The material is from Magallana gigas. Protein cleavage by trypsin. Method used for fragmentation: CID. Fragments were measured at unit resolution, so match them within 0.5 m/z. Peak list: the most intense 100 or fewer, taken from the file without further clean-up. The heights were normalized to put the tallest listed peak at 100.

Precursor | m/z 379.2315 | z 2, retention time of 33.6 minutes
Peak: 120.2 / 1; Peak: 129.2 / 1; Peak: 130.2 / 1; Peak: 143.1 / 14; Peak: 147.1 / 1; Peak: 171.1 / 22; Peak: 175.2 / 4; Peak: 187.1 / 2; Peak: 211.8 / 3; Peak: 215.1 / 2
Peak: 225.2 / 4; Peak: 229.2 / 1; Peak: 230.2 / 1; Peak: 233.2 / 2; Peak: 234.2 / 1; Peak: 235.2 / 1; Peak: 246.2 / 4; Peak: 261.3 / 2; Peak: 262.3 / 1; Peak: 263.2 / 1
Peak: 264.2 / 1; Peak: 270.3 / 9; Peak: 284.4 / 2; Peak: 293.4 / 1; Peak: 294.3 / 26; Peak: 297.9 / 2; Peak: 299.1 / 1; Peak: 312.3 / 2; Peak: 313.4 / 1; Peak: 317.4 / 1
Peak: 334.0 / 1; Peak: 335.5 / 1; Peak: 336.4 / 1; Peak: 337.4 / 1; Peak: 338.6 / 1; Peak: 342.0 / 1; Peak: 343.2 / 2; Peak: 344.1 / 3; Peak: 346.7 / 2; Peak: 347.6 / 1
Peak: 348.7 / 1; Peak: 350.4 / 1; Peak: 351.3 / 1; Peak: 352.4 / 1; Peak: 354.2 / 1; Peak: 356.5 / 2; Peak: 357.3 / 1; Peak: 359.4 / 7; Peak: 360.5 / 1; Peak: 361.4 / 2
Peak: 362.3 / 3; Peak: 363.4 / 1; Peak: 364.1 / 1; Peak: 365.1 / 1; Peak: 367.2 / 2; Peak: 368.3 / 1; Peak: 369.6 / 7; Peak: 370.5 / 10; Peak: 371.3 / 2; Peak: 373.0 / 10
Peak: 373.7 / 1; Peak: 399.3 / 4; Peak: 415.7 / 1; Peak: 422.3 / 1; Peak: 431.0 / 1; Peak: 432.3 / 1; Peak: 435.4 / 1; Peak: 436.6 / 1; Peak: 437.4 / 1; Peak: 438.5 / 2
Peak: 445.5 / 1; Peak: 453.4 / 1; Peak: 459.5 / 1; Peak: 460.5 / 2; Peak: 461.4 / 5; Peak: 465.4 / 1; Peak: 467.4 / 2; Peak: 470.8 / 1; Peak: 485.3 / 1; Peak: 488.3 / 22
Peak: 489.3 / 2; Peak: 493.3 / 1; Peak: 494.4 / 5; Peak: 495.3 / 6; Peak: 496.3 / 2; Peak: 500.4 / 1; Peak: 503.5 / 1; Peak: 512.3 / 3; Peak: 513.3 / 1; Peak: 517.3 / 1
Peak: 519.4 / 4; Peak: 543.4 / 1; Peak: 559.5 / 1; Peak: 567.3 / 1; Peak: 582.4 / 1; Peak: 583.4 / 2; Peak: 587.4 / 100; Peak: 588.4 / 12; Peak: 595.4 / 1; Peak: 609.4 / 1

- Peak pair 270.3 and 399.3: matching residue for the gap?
  For a gap of 129.0, the match is glutamate (E), with residue mass 129.0.

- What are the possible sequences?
  AVVEIAR
Chance of being right: 99%

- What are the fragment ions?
  143.1 (a2), 171.1 (b2), 175.2 (y1), 246.2 (y2), 270.3 (b3), 294.3 (y5++), 359.4 (y3), 360.5 (y3 isotope), 370.5 (p-H2O++), 399.3 (b4), 488.3 (y4), 489.3 (y4 isotope), 494.4 (b5-H2O), 512.3 (b5), 513.3 (b5 isotope), 587.4 (y5), 588.4 (y5 isotope)

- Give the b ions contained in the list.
  b2, b3, b4 and b5.

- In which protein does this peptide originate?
  Proteasome subunit alpha type (CGI_10019443, K1R008), residues 87 to 93; the same sequence is also encoded elsewhere (other genes: 3).

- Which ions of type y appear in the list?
  y1, y2, y3, y4 and y5.

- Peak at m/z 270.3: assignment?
  m/z 270.3 = b3; the first 3 residues (AVV), charge 1+.